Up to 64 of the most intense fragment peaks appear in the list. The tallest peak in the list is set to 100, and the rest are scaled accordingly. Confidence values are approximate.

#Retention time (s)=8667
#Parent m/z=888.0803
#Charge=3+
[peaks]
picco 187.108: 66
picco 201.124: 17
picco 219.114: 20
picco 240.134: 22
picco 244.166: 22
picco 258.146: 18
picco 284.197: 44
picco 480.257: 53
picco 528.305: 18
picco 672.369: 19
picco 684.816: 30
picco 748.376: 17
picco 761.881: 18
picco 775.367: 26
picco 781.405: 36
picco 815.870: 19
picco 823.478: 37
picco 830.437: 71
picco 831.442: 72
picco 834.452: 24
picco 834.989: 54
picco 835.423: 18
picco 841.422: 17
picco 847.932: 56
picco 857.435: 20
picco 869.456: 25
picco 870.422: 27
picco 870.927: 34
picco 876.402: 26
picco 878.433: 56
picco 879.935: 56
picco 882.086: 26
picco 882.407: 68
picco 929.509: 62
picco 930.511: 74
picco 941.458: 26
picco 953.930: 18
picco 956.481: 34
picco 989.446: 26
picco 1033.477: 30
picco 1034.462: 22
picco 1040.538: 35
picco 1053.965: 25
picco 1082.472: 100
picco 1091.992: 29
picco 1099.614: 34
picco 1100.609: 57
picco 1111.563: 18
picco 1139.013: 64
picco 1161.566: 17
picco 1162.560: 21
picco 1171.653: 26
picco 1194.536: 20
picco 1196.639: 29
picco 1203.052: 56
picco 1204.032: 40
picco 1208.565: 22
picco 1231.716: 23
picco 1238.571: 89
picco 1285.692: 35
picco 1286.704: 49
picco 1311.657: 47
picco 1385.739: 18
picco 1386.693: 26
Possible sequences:
  K(cm)AQLGEAFEFDRETYHSDGTFR (more likely than not, 75%)
Precursor neutral mass: 2661.219 Da
Annotated peaks:
ion	m/z
y18^2+	1082.472
y21^2+	1238.571
p-NH3^3+	882.407
y19^2+	1139.013
y20^2+	1203.052
y4	480.257
y11^2+	684.816
b18^2+	1091.992
y16^2+	989.446
p-H2O^3+	882.086
y17^2+	1053.965
b17^2+	1034.462
b2-H2O	240.134
b10-NH3	1162.560
y10-H2O	1194.536
y13^2+	815.870
y15^2+	953.930
b2	258.146
b10-H2O	1161.566

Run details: Sample conditions: organism: Synechococcus; treatment: cyanophage infection. Digestion of the proteins employed trypsin. Spectra were recorded on Q Exactive using HCD fragmentation.